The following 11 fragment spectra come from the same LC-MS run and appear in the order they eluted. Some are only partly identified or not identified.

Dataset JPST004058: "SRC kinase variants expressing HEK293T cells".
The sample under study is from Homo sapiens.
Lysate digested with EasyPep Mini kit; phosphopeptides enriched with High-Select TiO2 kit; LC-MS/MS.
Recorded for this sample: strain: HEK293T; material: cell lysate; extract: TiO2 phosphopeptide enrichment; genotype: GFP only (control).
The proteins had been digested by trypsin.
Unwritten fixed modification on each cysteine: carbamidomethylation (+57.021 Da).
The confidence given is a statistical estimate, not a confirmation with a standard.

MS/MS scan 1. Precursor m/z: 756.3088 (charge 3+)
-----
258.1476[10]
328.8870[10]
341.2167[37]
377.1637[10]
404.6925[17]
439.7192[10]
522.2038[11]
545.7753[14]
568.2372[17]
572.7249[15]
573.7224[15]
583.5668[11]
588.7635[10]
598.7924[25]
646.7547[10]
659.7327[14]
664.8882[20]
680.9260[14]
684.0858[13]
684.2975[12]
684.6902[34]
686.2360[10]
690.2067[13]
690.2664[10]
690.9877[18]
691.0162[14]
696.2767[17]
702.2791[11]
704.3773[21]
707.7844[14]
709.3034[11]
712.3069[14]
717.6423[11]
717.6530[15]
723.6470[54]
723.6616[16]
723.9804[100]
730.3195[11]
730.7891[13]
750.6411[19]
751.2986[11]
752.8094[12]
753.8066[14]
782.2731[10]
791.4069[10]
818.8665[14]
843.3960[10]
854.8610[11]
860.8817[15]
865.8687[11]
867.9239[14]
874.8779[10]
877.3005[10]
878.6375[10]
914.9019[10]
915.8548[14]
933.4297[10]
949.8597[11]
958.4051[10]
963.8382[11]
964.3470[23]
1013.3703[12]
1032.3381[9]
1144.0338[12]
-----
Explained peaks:
y3 341.22
y6 704.38
y7 791.41
y8 958.41
y14²⁺ 753.81
b15²⁺ 782.27
b18²⁺ 963.84
b13-NH3²⁺ 646.75
p-H3PO4³⁺ 723.65
p-NH3³⁺ 750.64
p-H3PO4³⁺ isotope 723.98
b18²⁺ isotope 964.35
Possible sequences:
1) GRGPS[+79.9663]PEGSSSTES[+79.9663]SPEHPPK, probability 25%
2) GRGPS[+79.9663]PEGSSS[+79.9663]TESSPEHPPK, probability 15%
3) GRGPS[+79.9663]PEGSS[+79.9663]STESSPEHPPK, probability 15%
4) GRGPS[+79.9663]PEGS[+79.9663]SSTESSPEHPPK, probability 10%
5) other, probability 35%

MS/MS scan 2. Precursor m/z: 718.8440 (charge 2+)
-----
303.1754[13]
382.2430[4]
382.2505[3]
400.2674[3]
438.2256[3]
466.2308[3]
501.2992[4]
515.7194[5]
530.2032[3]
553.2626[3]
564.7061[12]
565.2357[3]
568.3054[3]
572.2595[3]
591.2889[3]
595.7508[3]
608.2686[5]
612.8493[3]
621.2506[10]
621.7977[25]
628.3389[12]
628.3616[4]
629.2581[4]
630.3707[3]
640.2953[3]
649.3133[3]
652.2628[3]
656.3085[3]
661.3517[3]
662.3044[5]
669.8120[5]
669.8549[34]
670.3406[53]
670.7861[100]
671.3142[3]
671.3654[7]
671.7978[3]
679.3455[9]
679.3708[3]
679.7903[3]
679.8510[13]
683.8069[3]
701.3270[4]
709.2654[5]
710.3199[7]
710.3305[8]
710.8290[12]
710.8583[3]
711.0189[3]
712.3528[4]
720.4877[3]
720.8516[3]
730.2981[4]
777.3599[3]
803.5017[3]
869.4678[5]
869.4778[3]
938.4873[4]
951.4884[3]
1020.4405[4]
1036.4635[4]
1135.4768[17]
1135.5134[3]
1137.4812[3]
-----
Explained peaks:
y5 501.30
y9 869.47
y10 1036.46
y4-H2O 382.24
y10-H3PO4 938.49
b12-H2O²⁺ 608.27
p-H3PO4²⁺ 669.85
p-NH3²⁺ 710.33
p-NH3²⁺ isotope 710.83
Possible sequences:
1) NGTKS[+79.9663]PEAATPVGK, probability 60%
2) other, probability 40%

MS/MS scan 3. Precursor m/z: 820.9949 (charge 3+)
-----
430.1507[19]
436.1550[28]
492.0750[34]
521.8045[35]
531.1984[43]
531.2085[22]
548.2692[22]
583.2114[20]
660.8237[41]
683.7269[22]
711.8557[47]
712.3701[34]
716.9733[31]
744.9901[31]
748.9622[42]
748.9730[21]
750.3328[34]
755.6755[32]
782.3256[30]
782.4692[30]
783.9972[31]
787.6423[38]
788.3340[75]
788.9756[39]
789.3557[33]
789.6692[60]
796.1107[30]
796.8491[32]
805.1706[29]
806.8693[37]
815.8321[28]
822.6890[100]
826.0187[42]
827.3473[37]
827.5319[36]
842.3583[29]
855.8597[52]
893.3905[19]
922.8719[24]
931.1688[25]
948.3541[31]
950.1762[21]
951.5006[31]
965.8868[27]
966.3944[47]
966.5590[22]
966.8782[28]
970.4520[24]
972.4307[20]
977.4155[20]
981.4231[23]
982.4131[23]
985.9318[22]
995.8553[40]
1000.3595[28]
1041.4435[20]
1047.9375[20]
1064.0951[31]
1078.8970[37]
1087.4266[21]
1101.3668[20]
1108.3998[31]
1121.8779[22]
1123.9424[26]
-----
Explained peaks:
y12²⁺ 711.86
y16²⁺ 965.89
y18²⁺ 1087.43
y19³⁺ 748.97
b5 531.21
b19²⁺ 1108.40
y17-H3PO4²⁺ 981.42
p-H3PO4³⁺ 788.33
y16²⁺ isotope 966.39
Possible sequences:
1) TDANESS[+79.9663]SS[+79.9663]PEIRDQHADDVK, probability 20%
2) TDANESSS[+79.9663]S[+79.9663]PEIRDQHADDVK, probability 20%
3) TDANES[+79.9663]SSS[+79.9663]PEIRDQHADDVK, probability 20%
4) TDANESS[+79.9663]S[+79.9663]SPEIRDQHADDVK, probability 10%
5) other, probability 30%

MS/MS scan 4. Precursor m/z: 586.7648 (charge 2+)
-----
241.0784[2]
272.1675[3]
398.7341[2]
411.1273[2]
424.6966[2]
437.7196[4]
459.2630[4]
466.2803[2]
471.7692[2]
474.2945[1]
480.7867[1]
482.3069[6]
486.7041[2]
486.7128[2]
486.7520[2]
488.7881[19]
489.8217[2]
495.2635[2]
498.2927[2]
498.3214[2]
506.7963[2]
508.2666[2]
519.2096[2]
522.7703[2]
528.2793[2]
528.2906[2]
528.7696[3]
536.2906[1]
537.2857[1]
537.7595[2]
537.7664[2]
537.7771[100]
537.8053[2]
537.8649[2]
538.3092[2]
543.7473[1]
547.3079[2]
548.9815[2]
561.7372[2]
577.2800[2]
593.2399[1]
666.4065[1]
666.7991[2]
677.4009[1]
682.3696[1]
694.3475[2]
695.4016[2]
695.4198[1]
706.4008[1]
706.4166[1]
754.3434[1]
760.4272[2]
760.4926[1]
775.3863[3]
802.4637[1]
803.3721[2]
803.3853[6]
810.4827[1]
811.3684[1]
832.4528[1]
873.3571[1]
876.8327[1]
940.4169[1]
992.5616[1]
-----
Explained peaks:
y2 272.17
y4 482.31
y7²⁺ 486.70
y7-H3PO4²⁺ 437.72
b5-H3PO4 593.24
b7-H3PO4 803.39
p-H3PO4²⁺ 537.78
Possible sequences:
1) SLS[+79.9663]RS[+79.9663]PLPR, probability 85%
2) other, probability 15%

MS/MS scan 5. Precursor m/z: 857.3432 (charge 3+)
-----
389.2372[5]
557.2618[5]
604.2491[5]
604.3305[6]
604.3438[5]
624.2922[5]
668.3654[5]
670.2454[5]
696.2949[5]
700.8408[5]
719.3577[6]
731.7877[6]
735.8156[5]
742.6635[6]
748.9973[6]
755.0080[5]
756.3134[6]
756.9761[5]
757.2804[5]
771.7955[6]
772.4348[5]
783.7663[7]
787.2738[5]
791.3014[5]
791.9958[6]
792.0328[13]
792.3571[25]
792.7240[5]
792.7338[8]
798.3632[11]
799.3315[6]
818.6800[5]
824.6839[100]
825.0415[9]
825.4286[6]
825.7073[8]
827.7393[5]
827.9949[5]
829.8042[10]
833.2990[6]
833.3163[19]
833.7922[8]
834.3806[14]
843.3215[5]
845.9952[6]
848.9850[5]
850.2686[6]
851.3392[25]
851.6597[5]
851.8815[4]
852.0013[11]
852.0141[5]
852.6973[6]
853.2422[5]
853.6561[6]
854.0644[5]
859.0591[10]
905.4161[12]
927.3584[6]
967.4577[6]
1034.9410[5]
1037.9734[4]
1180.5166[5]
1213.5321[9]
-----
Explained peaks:
y3 389.24
y5 604.33
y6 719.36
y7 834.38
y8 905.42
y11²⁺ 624.29
b13²⁺ 783.77
b14²⁺ 833.30
b12-H3PO4²⁺ 670.25
p-H3PO4³⁺ 824.68
p-H2O³⁺ 851.34
p-NH3³⁺ 851.66
p-NH3³⁺ isotope 852.00
Possible sequences:
1) SSES[+79.9663]S[+79.9663]PNHSLHNEVADDSQLEK, probability 20%
2) SSESS[+79.9663]PNHS[+79.9663]LHNEVADDSQLEK, probability 15%
3) S[+79.9663]SESS[+79.9663]PNHSLHNEVADDSQLEK, probability 15%
4) SS[+79.9663]ESS[+79.9663]PNHSLHNEVADDSQLEK, probability 10%
5) other, probability 40%

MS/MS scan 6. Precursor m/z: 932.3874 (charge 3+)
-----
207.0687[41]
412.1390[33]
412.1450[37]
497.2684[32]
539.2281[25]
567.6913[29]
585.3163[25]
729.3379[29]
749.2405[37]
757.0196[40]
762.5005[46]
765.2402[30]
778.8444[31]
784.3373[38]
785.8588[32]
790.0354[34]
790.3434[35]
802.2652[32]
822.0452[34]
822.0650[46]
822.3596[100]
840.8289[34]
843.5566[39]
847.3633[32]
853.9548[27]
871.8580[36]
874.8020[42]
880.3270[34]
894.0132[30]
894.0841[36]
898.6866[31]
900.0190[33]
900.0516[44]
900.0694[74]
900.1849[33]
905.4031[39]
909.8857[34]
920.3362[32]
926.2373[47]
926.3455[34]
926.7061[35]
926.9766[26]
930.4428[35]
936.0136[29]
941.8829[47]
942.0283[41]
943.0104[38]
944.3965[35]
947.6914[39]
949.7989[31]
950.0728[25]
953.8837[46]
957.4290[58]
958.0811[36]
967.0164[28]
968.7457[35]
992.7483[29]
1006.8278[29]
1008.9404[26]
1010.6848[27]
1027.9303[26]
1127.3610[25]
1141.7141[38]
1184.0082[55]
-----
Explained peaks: no ion series assigned
Possible sequences: no confident match

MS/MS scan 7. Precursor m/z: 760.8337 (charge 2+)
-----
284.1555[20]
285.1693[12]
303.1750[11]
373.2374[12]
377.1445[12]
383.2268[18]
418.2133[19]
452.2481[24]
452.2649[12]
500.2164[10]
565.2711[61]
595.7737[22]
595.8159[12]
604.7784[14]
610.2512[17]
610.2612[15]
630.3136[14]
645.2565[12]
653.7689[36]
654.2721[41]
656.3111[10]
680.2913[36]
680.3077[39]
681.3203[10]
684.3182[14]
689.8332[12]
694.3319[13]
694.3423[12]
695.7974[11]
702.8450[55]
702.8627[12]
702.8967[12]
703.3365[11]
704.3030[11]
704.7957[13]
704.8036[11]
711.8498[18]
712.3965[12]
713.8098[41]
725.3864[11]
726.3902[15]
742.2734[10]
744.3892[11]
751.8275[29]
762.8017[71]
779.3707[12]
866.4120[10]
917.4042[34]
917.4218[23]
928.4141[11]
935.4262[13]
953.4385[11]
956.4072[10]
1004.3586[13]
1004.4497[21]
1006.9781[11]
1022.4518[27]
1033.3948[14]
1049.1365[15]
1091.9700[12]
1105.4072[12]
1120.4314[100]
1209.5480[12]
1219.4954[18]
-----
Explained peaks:
y2 303.18
y4 565.27
y5 680.31
y6 779.37
y7 866.41
y8 1033.39
y9 1120.43
y10 1219.50
y10²⁺ 610.25
y11²⁺ 653.77
y12²⁺ 704.30
b9 956.41
y2-H2O 285.17
y8-H3PO4 935.43
y9-H3PO4 1022.45
y11-H3PO4²⁺ 604.78
y11-NH3²⁺ 645.26
b3-H2O 284.16
b4-H2O 383.23
p-H3PO4²⁺ 711.85
p-H2O²⁺ 751.83
y11²⁺ isotope 654.27
y12²⁺ isotope 704.80
Possible sequences:
1) LTSVSS[+79.9663]SVDFDQR, probability 75%
2) LTSVSSS[+79.9663]VDFDQR, probability 15%
3) LTSVS[+79.9663]SSVDFDQR, probability 10%

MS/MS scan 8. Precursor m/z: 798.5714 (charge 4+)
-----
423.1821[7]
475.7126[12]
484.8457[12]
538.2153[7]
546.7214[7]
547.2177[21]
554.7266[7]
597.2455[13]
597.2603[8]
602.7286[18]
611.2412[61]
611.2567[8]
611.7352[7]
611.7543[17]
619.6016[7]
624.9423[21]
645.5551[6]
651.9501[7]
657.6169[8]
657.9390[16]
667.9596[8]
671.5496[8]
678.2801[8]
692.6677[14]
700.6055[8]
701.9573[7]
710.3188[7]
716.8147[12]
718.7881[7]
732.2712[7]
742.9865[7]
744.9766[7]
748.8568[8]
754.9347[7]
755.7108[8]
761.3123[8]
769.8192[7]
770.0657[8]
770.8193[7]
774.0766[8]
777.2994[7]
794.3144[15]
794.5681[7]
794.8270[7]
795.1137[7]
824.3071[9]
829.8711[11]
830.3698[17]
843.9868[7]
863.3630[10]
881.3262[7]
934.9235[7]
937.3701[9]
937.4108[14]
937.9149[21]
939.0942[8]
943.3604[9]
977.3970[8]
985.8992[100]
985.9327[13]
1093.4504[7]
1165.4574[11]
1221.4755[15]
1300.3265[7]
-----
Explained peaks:
y15²⁺ 937.37
y16²⁺ 985.90
y17³⁺ 700.61
b8 863.36
b9 977.40
b10²⁺ 546.72
b11 1221.48
b11²⁺ 611.24
b15²⁺ 829.87
b8-H2O²⁺ 423.18
b11-NH3²⁺ 602.73
p-H3PO4⁴⁺ 774.08
p-NH3⁴⁺ 794.31
p-NH3⁴⁺ isotope 794.57
b15²⁺ isotope 830.37
Possible sequences:
1) GHHVTDSENDEPLNLNAS[+79.9663]DSES[+79.9663]EELHR, probability 20%
2) GHHVTDSENDEPLNLNASDS[+79.9663]ES[+79.9663]EELHR, probability 20%
3) GHHVTDSENDEPLNLNAS[+79.9663]DS[+79.9663]ESEELHR, probability 15%
4) other, probability 45%

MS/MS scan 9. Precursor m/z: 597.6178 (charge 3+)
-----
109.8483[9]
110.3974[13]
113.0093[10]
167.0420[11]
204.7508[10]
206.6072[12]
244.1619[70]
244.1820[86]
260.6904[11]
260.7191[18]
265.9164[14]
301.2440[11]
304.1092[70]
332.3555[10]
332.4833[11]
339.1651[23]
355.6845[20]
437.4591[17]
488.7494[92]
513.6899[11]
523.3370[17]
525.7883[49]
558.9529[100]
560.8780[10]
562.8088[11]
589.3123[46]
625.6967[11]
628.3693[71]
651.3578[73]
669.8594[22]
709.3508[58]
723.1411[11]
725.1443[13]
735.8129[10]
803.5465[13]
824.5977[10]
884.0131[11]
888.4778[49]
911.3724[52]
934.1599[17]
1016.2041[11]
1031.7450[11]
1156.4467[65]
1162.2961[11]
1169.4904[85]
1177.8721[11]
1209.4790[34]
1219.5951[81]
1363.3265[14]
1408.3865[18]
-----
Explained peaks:
y2 244.16
y6 628.37
y8 888.48
Possible sequences:
1) S[+79.9663]ESAPTLHPYSPLSPK, probability 35%
2) SES[+79.9663]APTLHPYSPLSPK, probability 15%
3) SESAPT[+79.9663]LHPYSPLSPK, probability 10%
4) other, probability 40%

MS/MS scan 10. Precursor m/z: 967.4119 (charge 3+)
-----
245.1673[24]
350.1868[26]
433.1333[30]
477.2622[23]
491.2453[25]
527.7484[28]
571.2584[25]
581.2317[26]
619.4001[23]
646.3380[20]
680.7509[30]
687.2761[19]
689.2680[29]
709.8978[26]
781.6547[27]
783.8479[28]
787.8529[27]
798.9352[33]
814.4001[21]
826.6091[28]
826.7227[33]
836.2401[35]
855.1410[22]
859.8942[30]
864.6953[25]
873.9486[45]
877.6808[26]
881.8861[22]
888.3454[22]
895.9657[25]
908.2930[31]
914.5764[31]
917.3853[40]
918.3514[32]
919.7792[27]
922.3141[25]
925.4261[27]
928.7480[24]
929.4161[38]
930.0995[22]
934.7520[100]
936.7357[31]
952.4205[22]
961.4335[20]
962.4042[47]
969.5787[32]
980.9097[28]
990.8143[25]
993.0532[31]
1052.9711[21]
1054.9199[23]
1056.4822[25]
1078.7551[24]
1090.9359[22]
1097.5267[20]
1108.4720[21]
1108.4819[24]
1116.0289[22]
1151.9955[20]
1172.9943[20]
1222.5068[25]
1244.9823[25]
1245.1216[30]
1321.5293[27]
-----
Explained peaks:
b6-H3PO4 581.23
b14-H3PO4²⁺ 689.27
b21-H2O²⁺ 1090.94
p-H3PO4³⁺ 934.75
Possible sequences:
1) S[+79.9663]HSESAS[+79.9663]PSALSSSPNNLSPTGWSQPK, probability 15%
2) S[+79.9663]HSESASPSALSSSPNNLS[+79.9663]PTGWSQPK, probability 5%
3) S[+79.9663]HSESASPSALSSS[+79.9663]PNNLSPTGWSQPK, probability 5%
4) SHSESASPSALSSSPNNLS[+79.9663]PTGWS[+79.9663]QPK, probability 5%
5) other, probability 70%

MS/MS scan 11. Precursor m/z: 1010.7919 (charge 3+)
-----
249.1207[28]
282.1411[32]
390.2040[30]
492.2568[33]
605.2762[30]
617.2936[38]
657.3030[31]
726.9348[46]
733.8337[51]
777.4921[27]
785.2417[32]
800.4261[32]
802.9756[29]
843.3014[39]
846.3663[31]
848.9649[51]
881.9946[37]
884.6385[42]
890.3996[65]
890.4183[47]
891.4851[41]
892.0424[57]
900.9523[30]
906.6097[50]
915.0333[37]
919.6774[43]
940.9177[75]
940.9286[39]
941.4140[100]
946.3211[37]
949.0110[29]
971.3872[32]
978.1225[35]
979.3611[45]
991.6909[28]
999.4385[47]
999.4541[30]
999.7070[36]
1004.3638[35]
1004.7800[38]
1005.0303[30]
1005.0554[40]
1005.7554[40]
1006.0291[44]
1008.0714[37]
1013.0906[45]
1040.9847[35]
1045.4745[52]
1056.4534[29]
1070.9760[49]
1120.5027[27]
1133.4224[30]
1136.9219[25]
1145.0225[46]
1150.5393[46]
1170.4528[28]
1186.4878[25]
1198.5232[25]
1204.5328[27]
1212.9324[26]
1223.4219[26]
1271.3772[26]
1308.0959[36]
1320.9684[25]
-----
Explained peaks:
y8 971.39
y13²⁺ 733.83
y16²⁺ 890.40
y17²⁺ 940.92
y19²⁺ 1040.98
y25²⁺ 1308.10
b12 1150.54
p-H3PO4³⁺ 978.12
p-H2O³⁺ 1004.78
y17²⁺ isotope 941.41
Possible sequences:
1) NSVDTATSSSLSTPSEPLSPTSS[+79.9663]LGEERN, probability 45%
2) NSVDTATSSSLSTPSEPLSPTS[+79.9663]SLGEERN, probability 15%
3) other, probability 40%